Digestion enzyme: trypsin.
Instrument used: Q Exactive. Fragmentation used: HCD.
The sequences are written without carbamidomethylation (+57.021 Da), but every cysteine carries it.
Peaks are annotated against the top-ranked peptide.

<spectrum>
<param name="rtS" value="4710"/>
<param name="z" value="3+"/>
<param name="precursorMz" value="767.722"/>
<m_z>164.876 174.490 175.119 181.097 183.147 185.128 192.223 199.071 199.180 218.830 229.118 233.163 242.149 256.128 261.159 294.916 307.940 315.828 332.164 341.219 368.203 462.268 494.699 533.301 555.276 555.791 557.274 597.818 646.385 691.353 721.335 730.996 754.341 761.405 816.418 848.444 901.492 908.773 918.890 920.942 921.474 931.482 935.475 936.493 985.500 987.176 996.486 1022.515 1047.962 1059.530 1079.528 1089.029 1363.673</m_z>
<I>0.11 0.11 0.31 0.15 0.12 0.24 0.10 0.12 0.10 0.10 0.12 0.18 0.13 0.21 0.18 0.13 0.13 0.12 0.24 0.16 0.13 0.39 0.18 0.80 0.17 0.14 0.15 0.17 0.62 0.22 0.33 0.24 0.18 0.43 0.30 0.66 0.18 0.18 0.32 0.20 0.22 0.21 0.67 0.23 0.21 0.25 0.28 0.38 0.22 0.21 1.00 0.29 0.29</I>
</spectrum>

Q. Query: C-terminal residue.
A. R (arginine).

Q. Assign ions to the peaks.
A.
175.119 → y1 +R
462.268 → y4 +STV
533.301 → y5 +A
646.385 → y6 +L
761.405 → y7 +D
848.444 → y8 +S
935.475 → y9 +S
1022.515 → y10 +S
1079.528 → y11 +G
1363.673 → y14 +GNL
985.500 → y19²⁺
185.128 → b2 +LA
332.164 → b3 +M(ox)
555.276 → b10²⁺
229.118 → internal-DL
242.149 → internal-LQ

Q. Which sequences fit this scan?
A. LAM(ox)LQEHVGNLGSSSDLASTVR
Confidence: secure, 99%

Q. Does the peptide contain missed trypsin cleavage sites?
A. Missed cleavages: none.

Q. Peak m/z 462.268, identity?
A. The peak at m/z 462.268 is y4: the last 4 residues (STVR), charge 1+.